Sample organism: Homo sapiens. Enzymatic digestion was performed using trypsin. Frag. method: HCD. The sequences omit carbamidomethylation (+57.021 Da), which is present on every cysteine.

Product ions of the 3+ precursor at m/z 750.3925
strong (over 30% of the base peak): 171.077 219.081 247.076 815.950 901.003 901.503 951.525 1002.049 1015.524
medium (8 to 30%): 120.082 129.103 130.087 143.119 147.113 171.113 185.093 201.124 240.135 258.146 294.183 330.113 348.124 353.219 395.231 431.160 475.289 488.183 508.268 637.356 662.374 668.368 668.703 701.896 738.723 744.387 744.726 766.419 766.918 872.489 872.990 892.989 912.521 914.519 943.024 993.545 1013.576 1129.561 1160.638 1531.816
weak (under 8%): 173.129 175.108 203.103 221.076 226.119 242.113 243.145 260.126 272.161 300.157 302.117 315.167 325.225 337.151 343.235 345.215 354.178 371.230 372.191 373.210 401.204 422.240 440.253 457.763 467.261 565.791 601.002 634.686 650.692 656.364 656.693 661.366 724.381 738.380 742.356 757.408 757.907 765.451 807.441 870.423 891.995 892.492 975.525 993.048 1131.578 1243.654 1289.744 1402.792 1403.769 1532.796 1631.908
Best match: DMTTGIVENKFTFKELTFK (confidence 0.99)
PTMs: none
Chemical formula: C103H161N23O31S
Precursor error: +4.8 ppm
Share of listed intensity explained: 73%
From protein: Guanine nucleotide-binding protein G(z) subunit alpha (GNAZ, P19086)
Protein positions: 180-198
Measured neutral mass: 2248.156 Da
Order not fixed by the main ion series: D1-M2, N9-K10, E15-L16
Identified fragments:
  147.11 y1 +K
  294.18 y2 +F
  395.23 y3 +T
  637.36 y5 +EL
  765.45 y6 +K
  912.52 y7 +F
  1013.58 y8 +T
  1160.64 y9 +F
  1402.79 y11 +NK
  701.90 y11²⁺
  1531.82 y12 +E
  766.42 y12²⁺
  815.95 y13²⁺ +V
  872.49 y14²⁺ +I
  901.00 y15²⁺ +G
  951.53 y16²⁺ +T
  634.69 y16³⁺
  1002.05 y17²⁺ +T
  668.37 y17³⁺
  247.08 b2 +DM
  348.12 b3 +T
  129.10 y1-H2O
  130.09 y1-NH3
  757.41 y12-H2O²⁺
  757.91 y12-NH3²⁺
  807.44 y13-NH3²⁺
  892.00 y15-H2O²⁺
  892.49 y15-NH3²⁺
  993.05 y17-H2O²⁺
  993.55 y17-NH3²⁺
  330.11 b3-H2O
  431.16 b4-H2O
  488.18 b5-H2O
  219.08 a2
  744.39 parent-H2O³⁺
  143.12 internal-GI-CO
  171.11 internal-GI
  175.11 internal-TT-CO
  185.09 internal-TT-H2O
  203.10 internal-TT
  240.14 internal-KE-H2O
  242.11 internal-TTG-H2O
  243.15 internal-NK
  258.15 internal-KE
  260.13 internal-TTG
  272.16 internal-TGI
  353.22 internal-KEL-H2O
  354.18 internal-ENK-H2O
  371.23 internal-KEL
  372.19 internal-ENK
  373.21 internal-TTGI
  120.08 imm(F)
  668.70 y17³⁺ 13C
  744.73 parent-H2O³⁺ 13C
  766.92 y12²⁺ 13C
  872.99 y14²⁺ 13C
  892.99 y15-NH3²⁺ 13C
  901.50 y15²⁺ 13C